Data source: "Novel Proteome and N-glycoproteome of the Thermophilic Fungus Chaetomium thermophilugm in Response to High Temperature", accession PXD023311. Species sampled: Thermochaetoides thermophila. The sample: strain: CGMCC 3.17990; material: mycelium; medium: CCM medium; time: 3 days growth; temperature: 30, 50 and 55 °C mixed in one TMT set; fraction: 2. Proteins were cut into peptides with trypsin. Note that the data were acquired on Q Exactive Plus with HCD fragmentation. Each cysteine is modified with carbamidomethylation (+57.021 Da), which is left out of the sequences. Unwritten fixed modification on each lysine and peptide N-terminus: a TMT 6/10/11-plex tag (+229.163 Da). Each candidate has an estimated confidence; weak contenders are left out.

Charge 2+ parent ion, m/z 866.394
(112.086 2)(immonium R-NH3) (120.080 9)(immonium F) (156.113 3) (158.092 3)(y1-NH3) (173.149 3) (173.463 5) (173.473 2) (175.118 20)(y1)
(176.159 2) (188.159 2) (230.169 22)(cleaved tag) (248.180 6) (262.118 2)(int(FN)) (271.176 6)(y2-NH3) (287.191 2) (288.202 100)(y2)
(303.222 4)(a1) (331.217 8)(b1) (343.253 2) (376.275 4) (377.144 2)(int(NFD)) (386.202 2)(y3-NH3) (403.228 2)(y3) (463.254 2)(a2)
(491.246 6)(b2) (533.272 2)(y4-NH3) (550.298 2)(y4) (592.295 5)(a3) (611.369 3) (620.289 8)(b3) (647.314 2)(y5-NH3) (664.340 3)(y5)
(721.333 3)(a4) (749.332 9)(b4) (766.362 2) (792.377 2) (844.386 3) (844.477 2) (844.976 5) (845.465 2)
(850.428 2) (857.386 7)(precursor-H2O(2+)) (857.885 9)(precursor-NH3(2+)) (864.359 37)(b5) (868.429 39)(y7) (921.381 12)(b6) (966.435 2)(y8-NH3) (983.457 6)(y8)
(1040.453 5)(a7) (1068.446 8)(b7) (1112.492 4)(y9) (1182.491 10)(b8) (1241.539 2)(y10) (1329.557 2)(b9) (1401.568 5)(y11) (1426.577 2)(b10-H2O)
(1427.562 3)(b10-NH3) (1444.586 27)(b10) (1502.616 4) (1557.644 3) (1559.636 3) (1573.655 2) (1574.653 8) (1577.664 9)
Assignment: TCEEN[Deamidated]GFNFDLR, 99%
Chemical formula: C71[13C]4H111N18[15N]O26S
Backbone bonds with an ion: 11 of 11
Measured neutral mass: 1730.773 Da
Residues whose order the peaks leave open: none